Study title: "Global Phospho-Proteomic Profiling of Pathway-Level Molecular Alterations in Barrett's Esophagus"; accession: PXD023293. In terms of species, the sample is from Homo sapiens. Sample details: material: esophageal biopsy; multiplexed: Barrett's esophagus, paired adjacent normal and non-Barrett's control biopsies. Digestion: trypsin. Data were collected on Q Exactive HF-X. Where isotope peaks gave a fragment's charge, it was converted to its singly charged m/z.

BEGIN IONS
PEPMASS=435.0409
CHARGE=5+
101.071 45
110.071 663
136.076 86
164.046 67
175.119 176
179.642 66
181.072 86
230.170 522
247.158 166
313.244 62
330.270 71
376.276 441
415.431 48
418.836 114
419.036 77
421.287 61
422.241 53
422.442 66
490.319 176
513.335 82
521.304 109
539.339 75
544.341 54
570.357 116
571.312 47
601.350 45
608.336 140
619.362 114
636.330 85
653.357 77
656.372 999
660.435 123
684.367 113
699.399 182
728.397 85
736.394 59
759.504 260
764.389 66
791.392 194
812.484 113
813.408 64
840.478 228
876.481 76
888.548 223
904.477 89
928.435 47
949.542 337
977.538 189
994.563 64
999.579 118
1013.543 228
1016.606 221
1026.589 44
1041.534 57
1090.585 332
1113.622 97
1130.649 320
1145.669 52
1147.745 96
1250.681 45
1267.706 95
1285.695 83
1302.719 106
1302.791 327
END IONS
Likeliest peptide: (+229.16)-RM(+15.99)EELHNQEVQK(+229.16)R
How sure: 99%
Mods: a TMT 6/10/11-plex tag on the N-terminus, oxidation on M2 and a TMT 6/10/11-plex tag on K12 | Elemental formula: C85[13C]8H157N27[15N]2O28S | Monoisotopic mass: 2170.1683 Da | Mass error: -0.1 ppm | Matched intensity: 42% | Cleavages seen: 8 of 12
Assignments: Imm-H = 110.07, tag ion = 230.17, y7 = 1130.65, y4 = 759.50, a6 = 1013.54, b5-64 = 840.48, y5 = 888.55, y6 = 1016.61, b4 = 791.39, b6-64 = 977.54, y1 = 175.12, y3 = 660.44, y6-17 = 999.58, y7-17 = 1113.62, y8 = 1267.71, b5 = 904.48, a5 = 876.48, precursor-64^5+ iso1 = 422.44, b6 = 1041.53, precursor-64^5+ = 422.24, y8-17 = 1250.68, Imm-Q = 101.07